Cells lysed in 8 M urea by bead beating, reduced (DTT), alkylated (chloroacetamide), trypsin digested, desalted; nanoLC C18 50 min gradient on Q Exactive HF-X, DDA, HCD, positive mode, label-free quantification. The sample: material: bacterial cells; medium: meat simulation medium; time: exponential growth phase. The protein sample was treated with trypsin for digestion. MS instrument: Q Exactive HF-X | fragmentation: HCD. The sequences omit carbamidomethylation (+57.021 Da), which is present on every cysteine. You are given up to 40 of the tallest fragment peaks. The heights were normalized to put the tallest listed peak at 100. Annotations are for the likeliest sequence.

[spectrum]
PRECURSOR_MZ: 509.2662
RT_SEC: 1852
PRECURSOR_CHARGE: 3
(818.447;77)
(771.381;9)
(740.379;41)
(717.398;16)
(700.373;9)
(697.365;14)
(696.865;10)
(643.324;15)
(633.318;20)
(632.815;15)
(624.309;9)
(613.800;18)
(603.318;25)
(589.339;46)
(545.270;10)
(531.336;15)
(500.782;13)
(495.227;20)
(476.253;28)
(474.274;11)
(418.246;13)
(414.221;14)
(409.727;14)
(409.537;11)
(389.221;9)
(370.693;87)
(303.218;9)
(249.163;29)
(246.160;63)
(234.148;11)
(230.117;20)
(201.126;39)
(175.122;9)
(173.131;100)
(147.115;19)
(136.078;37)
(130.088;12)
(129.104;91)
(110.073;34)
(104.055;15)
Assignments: [(147.115, "y1 +K"), (303.218, "y2 +R"), (418.246, "y3 +D"), (531.336, "y4 +L"), (545.270, "y9++"), (613.800, "y10++ +H"), (409.537, "y10+++"), (201.126, "b2 +LS"), (129.104, "y1-H2O"), (130.088, "y1-NH3"), (173.131, "a2"), (110.073, "H immonium")]
Proposed peptide: LSVHN(+0.98)GEEQLDRK
Match probability: 80%